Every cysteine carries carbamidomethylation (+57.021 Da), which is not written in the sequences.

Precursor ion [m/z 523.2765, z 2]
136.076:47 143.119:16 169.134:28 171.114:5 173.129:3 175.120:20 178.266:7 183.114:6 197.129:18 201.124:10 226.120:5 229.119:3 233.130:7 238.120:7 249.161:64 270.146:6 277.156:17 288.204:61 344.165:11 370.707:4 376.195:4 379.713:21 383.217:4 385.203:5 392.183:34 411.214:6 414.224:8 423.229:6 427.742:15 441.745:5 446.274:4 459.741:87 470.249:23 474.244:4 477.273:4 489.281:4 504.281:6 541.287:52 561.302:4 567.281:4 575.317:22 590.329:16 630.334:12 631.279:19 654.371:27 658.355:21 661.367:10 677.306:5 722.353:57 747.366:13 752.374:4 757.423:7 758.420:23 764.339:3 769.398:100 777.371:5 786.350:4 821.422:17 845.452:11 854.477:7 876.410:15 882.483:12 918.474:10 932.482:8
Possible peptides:
* YLDIASAHR (0.99)
Chemical formula: C46H72N14O14
Calculated monoisotopic mass: 1044.5352 Da
Precursor error: +3.1 ppm
Matched intensity: 39%
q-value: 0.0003
Protein: Nitrogenase iron-molybdenum cofactor biosynthesis protein NifE (RHE_PD00199, Q8KL98)
Residues: 233-241
Order taken from the database: A7-H8
Matched peaks:
136.076 47 Y immonium
143.119 16 ?
169.134 28 ?
171.114 5 ?
173.129 3 ?
175.120 20 y(1)
178.266 7 ?
183.114 6 ?
197.129 18 ?
201.124 10 ?
226.120 5 ?
229.119 3 ?
233.130 7 ?
238.120 7 ?
249.161 64 a(2)
270.146 6 ?
277.156 17 b(2)
288.204 61 ?
344.165 11 ?
370.707 4 ?
376.195 4 y(7)-H2O^2
379.713 21 ?
383.217 4 y(3)
385.203 5 y(7)^2
392.183 34 b(3)
411.214 6 ?
414.224 8 ?
423.229 6 ?
427.742 15 ?
441.745 5 y(8)^2
446.274 4 ?
459.741 87 ?
470.249 23 y(4)
474.244 4 ?
477.273 4 ?
489.281 4 ?
504.281 6 ?
541.287 52 y(5)
561.302 4 ?
567.281 4 ?
575.317 22 ?
590.329 16 ?
630.334 12 ?
631.279 19 ?
654.371 27 y(6)
658.355 21 ?
661.367 10 ?
677.306 5 ?
722.353 57 ?
747.366 13 ?
752.374 4 y(7)-NH3
757.423 7 ?
758.420 23 ?
764.339 3 ?
769.398 100 y(7)
777.371 5 ?
786.350 4 ?
821.422 17 ?
845.452 11 ?
854.477 7 ?
876.410 15 ?
882.483 12 y(8)
918.474 10 ?
932.482 8 ?
Looks chimeric with: GAPVM[Oxidation]ATDLR, 2+, precursor 523.77. Ions: b(3) 226.120, y(2) 288.204, y(4) 504.281, y(5) 575.317, y(6) 722.353, y(7) 821.422, y(8) 918.474

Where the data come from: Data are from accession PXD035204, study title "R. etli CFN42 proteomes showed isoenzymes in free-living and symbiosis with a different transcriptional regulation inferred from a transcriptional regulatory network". The sample was taken from Rhizobium etli CFN 42. The sample: strain: CFN42; material: bacteroids from root nodules; setting: symbiosis with Phaseolus vulgaris; time: 18 days post-inoculation. The digestion used trypsin. MS/MS on LTQ, fragmentation by HCD.